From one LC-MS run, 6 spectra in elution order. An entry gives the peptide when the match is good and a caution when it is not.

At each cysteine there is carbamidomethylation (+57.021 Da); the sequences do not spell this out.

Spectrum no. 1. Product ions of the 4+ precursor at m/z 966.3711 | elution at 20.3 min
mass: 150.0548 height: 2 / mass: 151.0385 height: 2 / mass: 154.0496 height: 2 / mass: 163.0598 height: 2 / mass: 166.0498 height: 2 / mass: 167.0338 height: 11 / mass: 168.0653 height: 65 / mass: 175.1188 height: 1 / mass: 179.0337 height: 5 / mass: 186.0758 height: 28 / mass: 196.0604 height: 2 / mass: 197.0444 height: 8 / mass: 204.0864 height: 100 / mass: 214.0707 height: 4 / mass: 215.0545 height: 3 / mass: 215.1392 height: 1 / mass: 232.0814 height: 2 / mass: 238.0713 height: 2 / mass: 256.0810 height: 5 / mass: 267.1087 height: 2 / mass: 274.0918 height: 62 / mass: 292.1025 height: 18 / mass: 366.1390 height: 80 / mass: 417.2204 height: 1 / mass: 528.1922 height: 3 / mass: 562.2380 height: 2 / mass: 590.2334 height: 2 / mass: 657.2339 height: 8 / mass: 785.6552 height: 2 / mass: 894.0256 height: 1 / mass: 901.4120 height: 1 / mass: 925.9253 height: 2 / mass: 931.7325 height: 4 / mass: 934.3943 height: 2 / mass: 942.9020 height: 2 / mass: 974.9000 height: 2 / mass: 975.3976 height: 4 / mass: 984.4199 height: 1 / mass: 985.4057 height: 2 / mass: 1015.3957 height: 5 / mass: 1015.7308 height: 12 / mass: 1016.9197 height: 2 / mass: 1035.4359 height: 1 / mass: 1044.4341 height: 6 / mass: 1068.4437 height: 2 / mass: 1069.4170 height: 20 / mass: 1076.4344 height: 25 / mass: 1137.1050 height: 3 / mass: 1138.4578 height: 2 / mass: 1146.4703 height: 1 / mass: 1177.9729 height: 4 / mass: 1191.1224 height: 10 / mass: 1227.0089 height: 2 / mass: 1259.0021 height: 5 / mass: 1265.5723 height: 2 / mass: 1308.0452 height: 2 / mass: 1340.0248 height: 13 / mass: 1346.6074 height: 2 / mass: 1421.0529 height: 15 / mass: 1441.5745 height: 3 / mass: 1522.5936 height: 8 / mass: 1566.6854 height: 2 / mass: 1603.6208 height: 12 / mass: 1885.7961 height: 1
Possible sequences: {"HEEGHM(ox)LN(HexNAc4Hex5NeuAc1)CTCFGQGR": "90%"}
Order not fixed by the main ion series: H1-E2, E3-H5, M6-N8, C9-F12, G13-G15
Fragment annotation:
168.07	HexNAc-2H2O oxonium
175.12	y1
186.08	HexNAc-H2O oxonium
204.09	HexNAc oxonium
267.11	b2
274.09	NeuAc-H2O oxonium
292.10	NeuAc oxonium
366.14	HexHexNAc oxonium
417.22	y4
528.19	Hex2HexNAc oxonium
562.24	a5
590.23	b5
657.23	HexHexNAcNeuAc oxonium
785.66	Y2+++
974.90	Y0++
975.40	Y0++ iso1
985.41	y8
1076.43	Y1++
1177.97	Y2++
1259.00	Y3++
1340.02	Y4++
1421.05	Y5++

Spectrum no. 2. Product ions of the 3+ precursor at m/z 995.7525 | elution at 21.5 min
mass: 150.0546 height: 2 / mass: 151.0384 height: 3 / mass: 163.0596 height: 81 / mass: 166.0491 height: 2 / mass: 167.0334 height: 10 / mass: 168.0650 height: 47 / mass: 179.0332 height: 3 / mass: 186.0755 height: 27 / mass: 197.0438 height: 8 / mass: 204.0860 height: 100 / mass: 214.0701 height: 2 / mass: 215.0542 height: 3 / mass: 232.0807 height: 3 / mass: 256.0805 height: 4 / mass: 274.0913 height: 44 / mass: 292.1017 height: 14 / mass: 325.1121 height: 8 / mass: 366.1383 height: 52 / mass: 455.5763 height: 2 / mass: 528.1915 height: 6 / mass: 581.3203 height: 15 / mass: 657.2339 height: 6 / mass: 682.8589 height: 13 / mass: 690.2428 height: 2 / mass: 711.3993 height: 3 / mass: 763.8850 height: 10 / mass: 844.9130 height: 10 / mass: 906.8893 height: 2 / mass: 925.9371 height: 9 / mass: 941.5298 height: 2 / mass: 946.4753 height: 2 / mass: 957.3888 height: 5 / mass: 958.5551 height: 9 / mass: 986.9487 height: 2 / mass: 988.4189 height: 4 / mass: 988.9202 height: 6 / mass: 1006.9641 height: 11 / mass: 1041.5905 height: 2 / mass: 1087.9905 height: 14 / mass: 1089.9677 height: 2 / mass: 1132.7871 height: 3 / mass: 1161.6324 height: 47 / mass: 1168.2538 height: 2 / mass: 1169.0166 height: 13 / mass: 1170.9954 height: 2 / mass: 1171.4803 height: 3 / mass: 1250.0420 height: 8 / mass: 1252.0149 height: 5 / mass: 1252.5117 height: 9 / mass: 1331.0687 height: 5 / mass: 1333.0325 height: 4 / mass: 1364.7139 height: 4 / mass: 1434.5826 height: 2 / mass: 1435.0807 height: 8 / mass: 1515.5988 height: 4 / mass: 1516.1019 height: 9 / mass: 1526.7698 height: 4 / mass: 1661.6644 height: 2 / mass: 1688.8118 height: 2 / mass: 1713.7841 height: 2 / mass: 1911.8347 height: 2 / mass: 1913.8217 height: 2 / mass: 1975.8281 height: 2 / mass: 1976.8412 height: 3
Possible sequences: unknown

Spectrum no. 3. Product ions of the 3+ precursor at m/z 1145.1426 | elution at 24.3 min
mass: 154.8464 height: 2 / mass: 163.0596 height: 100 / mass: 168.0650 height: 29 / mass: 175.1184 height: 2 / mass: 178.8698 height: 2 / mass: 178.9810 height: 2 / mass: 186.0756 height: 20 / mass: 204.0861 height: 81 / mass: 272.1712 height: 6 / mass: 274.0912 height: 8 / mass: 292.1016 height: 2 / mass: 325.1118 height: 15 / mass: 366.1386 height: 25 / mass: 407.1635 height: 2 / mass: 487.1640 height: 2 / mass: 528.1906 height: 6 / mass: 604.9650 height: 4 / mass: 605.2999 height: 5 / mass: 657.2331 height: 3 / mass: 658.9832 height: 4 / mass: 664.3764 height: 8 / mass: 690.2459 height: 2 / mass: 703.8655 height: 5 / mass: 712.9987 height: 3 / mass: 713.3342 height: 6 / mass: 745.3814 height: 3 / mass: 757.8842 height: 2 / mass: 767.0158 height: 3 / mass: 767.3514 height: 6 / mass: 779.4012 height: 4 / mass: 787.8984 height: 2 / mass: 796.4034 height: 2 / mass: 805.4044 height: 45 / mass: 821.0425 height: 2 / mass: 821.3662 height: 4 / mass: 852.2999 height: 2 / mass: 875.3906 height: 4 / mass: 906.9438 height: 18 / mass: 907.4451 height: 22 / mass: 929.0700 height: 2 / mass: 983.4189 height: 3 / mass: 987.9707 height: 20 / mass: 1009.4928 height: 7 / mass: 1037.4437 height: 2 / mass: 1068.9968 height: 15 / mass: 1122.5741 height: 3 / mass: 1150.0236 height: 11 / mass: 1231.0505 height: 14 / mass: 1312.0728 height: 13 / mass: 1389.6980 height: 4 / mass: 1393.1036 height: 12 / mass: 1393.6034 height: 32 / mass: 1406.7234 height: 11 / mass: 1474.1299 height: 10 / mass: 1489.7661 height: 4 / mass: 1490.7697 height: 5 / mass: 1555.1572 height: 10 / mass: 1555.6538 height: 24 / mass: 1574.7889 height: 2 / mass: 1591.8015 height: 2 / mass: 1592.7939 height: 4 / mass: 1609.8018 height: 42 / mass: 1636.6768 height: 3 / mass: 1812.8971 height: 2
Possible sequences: {"GLNLTEDTYKPR plus an N-glycan near 2027 Da; its composition is open": "90%"}
Fragment annotation:
168.07	HexNAc-2H2O oxonium
175.12	y1
186.08	HexNAc-H2O oxonium
204.09	HexNAc oxonium
272.17	y2
366.14	HexHexNAc oxonium
528.19	Hex2HexNAc oxonium
604.97	Y2+++
605.30	Y2+++ iso1
658.98	Y3+++
664.38	y5
703.87	Y0++
713.00	Y4+++
713.33	Y4+++ iso1
767.02	Y5+++
767.35	Y5+++ iso1
779.40	y6
805.40	Y1++
906.94	Y2++
907.45	Y2++ iso1
987.97	Y3++
1009.49	y8
1069.00	Y4++
1122.57	y9
1150.02	Y5++
1406.72	Y0
1609.80	Y1
1812.90	Y2

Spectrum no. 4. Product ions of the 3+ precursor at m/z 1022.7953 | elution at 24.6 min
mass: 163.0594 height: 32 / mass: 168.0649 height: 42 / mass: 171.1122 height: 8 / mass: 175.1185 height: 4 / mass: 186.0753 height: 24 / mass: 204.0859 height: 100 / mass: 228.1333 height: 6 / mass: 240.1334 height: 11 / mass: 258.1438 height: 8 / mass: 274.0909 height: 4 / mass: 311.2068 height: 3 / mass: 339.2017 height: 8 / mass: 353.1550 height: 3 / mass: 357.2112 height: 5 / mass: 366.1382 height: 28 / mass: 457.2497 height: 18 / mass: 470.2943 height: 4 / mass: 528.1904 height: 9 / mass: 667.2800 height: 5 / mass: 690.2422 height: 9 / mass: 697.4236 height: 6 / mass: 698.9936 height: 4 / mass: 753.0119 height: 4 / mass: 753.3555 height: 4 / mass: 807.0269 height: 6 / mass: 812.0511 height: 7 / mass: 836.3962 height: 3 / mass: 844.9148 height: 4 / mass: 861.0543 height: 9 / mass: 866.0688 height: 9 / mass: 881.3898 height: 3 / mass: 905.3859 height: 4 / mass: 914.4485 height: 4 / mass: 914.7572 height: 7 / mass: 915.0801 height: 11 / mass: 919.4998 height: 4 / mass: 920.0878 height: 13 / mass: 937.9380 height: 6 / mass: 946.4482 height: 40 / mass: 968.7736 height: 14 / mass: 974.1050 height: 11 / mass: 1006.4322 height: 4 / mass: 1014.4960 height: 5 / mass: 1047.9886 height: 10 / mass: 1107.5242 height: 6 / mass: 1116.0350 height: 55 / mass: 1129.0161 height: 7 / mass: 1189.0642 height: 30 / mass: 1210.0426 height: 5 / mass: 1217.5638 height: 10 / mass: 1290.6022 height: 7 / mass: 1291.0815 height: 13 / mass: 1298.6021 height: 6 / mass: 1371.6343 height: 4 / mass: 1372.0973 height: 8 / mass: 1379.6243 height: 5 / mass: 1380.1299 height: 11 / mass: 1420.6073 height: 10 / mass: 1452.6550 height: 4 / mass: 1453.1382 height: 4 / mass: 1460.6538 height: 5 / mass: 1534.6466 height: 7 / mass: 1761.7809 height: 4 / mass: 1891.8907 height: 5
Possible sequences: {"VASVININPN(HexNAc2Hex3Fuc1)TTHSTGSCR": "90%"}
Order not fixed by the main ion series: V1-A2, N6-I7, N8-N10, T12-H13, S14-C18
Fragment annotation:
168.06	HexNAc-2H2O oxonium
171.11	b2
175.12	y1
186.08	HexNAc-H2O oxonium
204.09	HexNAc oxonium
228.13	internal IN
240.13	b3-H2O
258.14	b3
339.20	b4-H2O
357.21	b4
366.14	HexHexNAc oxonium
470.29	b5
528.19	Hex2HexNAc oxonium
667.28	y6
697.42	b7
812.05	Y2+++
836.40	y15++
866.07	Y3+++
905.39	y8
920.09	Y4+++
974.11	Y5+++
1006.43	y9
1014.50	Y0++
1116.04	Y1++
1189.06	Y1+Fuc++
1217.56	Y2++
1290.60	Y2+Fuc++
1298.60	Y3++
1379.62	Y4++
1380.13	Y4++ iso1
1460.65	Y5++

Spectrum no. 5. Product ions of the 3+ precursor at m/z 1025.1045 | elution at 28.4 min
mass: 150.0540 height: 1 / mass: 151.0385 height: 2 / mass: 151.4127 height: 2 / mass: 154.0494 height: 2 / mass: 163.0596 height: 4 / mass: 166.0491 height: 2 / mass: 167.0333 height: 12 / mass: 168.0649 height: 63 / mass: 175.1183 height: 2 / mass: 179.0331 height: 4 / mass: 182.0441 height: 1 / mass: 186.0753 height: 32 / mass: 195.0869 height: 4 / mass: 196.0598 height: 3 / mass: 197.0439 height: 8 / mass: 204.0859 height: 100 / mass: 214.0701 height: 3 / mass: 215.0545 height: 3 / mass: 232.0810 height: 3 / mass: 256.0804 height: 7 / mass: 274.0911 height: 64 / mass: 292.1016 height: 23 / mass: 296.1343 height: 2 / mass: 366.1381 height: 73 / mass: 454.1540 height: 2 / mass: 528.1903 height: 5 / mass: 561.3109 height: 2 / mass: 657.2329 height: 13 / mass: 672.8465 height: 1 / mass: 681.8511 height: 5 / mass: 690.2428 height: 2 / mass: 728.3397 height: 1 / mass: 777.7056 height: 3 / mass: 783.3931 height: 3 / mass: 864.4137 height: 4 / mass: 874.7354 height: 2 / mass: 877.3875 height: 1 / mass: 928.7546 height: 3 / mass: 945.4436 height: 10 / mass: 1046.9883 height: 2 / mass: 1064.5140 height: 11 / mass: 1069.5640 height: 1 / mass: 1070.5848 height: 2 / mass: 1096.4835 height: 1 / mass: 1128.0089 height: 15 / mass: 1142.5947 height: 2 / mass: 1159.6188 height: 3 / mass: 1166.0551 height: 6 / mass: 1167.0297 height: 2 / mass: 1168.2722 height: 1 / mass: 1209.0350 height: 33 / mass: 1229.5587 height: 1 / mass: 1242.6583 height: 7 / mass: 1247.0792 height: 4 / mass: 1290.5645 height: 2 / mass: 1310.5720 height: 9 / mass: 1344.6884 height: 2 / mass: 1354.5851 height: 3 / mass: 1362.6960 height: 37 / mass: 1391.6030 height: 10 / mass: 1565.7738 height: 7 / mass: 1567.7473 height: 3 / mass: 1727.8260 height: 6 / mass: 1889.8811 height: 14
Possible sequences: {"GHTLTLN(HexNAc4Hex5NeuAc1)FTR": "90%"}
Order not fixed by the main ion series: G1-H2, L4-T9
Fragment annotation:
168.06	HexNAc-2H2O oxonium
175.12	y1
186.08	HexNAc-H2O oxonium
195.09	b2
204.09	HexNAc oxonium
274.09	NeuAc-H2O oxonium
292.10	NeuAc oxonium
296.13	b3
366.14	HexHexNAc oxonium
528.19	Hex2HexNAc oxonium
657.23	HexHexNAcNeuAc oxonium
681.85	Y1++
783.39	Y2++
864.41	Y3++
945.44	Y4++
1159.62	Y0
1362.70	Y1
1565.77	Y2
1727.83	Y3
1889.88	Y4

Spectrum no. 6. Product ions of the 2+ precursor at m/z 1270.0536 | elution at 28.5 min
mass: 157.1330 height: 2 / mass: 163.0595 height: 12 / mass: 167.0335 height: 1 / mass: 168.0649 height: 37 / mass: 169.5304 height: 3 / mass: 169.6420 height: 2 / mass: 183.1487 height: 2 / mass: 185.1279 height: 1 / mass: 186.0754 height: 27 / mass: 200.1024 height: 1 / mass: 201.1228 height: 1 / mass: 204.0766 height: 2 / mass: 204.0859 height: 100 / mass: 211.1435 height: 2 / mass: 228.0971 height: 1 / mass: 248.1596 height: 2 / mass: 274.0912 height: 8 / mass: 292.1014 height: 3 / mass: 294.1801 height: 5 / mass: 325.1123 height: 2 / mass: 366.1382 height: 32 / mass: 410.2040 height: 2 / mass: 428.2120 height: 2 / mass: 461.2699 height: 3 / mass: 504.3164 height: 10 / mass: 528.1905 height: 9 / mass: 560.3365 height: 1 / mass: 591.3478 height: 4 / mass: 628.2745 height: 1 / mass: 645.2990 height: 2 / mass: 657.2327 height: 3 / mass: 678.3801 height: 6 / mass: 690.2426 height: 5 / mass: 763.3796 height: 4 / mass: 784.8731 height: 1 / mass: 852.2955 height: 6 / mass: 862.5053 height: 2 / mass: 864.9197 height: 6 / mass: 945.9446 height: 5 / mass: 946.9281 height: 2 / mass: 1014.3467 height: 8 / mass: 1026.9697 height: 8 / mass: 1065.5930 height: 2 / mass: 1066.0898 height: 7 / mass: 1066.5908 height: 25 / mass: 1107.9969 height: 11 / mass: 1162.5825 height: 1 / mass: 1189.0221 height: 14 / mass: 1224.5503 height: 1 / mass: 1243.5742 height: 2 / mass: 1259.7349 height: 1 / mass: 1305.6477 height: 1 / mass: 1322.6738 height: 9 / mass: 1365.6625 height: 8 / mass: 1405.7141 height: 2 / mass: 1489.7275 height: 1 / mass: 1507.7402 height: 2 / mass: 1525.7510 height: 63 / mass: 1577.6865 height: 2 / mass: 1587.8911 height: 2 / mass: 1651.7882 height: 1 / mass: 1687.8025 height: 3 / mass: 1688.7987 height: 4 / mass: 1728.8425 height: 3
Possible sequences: {"ALSCNVSSPIFK with an N-glycan of about 1216 Da, composition not settled": "90%"}
Fragment annotation:
157.13	a2
168.06	HexNAc-2H2O oxonium
183.15	internal PI-CO
185.13	b2
186.08	HexNAc-H2O oxonium
201.12	internal LS
204.09	HexNAc oxonium
211.14	internal PI
294.18	y2
366.14	HexHexNAc oxonium
504.32	y4
528.19	Hex2HexNAc oxonium
591.35	y5
628.27	b6-NH3
645.30	b6
678.38	y6
763.38	Y1++
864.92	Y2++
945.94	Y3++
1026.97	Y4++
1108.00	Y5++
1322.67	Y0
1525.75	Y1
1728.84	Y2

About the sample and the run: Proteins were proteolysed with trypsin. Fragmentation was carried out by HCD.